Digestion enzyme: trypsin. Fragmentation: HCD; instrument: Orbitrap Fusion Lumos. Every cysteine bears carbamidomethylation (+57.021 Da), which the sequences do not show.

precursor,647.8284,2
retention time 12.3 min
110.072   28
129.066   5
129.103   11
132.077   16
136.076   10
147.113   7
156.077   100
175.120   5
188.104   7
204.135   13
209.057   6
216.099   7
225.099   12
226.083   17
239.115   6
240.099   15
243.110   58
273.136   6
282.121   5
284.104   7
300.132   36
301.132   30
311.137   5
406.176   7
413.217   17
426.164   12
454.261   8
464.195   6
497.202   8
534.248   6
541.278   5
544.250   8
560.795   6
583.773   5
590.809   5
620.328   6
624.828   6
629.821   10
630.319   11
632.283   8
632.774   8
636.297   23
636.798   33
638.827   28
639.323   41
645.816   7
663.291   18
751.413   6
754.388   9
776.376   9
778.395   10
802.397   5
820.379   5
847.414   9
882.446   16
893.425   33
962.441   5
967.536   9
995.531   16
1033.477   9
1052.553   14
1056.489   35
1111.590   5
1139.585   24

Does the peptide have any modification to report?
No, none to report.

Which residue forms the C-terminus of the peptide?
Histidine (H).

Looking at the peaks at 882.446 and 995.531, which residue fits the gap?
Subtraction gives 113.085, which matches the residue mass of leucine or isoleucine (L/I) (113.084).

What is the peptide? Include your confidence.
NTGDRPIQIGSH (99%)

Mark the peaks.
110.072,H immonium
156.077,y1
188.104,a2
216.099,b2
225.099,y2-H2O
243.110,y2
282.121,y3-H2O
300.132,y3
413.217,y4
454.261,y8 2+
541.278,y5
544.250,b5
590.809,y11 2+
638.827,precursor-H2O 2+
639.323,precursor-NH3 2+
751.413,y7
754.388,b7
882.446,b8
967.536,a9
995.531,b9
1052.553,b10
1111.590,a11
1139.585,b11

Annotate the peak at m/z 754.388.
The peak at m/z 754.388 is the ion b7, which here means the first 7 residues (NTGDRPI), charge 1+.

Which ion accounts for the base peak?
m/z 156.077 represents y1, namely the last residue (H), charge 1+.